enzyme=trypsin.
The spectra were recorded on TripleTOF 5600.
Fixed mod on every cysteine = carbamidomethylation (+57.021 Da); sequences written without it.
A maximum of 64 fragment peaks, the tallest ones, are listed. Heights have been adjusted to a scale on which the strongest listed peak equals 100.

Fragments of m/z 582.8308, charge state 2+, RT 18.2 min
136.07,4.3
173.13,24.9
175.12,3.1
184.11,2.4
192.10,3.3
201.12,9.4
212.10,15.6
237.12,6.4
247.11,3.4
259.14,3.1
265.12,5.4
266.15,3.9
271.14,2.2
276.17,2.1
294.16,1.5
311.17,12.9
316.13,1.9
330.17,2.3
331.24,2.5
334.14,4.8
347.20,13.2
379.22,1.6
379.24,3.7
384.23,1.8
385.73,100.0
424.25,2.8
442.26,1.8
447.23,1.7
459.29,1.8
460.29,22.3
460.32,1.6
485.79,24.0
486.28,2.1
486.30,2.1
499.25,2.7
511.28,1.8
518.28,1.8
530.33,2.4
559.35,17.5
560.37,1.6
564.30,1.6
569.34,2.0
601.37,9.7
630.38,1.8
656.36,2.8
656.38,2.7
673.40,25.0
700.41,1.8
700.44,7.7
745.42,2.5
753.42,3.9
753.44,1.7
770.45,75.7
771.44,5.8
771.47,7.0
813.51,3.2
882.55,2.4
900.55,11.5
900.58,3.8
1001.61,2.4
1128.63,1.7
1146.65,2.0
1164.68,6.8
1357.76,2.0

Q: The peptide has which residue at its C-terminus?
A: That is lysine (K).

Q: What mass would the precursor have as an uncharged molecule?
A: A neutral mass of 1163.647 Da follows from (m/z − 1.00728) × 2.

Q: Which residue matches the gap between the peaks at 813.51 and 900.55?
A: Peak-to-peak difference 87.04; matches serine (S), residue mass 87.03.

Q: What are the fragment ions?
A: 331.24 (y3); 459.29 (y4); 530.33 (y5); 601.37 (y6); 700.44 (y7); 813.51 (y8); 900.55 (y9); 1001.61 (y10); 265.12 (b2); 564.30 (b5); 201.12 (y2-NH3); 882.55 (y9-H2O); 247.11 (b2-H2O); 334.14 (b3-H2O); 447.23 (b4-H2O); 237.12 (a2); 136.07 (immonium Y)

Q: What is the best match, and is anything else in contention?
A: YTSLVAAQLAK 0.90

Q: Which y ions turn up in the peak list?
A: y3, y4, y5, y6, y7, y8, y9 and y10.

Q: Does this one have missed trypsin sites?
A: None.

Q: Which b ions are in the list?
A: b2 and b5.

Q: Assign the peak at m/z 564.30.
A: The peak at m/z 564.30 is b5: the first 5 residues (YTSLV), charge 1+.